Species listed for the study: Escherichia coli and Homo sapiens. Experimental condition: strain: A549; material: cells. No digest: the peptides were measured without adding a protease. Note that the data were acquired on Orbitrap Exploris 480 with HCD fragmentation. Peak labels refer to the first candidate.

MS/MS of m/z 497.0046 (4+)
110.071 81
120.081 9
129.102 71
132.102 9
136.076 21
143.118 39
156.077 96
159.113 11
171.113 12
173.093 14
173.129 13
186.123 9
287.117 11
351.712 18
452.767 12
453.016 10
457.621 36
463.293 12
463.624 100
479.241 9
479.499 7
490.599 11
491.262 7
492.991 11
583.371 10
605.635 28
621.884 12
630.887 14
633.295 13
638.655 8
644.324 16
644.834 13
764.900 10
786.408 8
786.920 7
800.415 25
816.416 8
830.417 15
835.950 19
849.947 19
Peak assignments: 156.077 y1+ +H, 287.117 y2+ +M, 633.295 y10++, 605.635 y14+++, 638.655 y15+++ +V, 171.113 b2+ +AV, 583.371 b5+ +QRK, 800.415 b13++, 849.947 b14++ +V, 351.712 b6-H2O++, 143.118 a2+, 110.071 imm H, 136.076 imm Y
Peptide call: AVQRKHNLYRDSMVMH - good, 90%
Explained intensity: 45%
Backbone bonds with an ion: 7 of 15
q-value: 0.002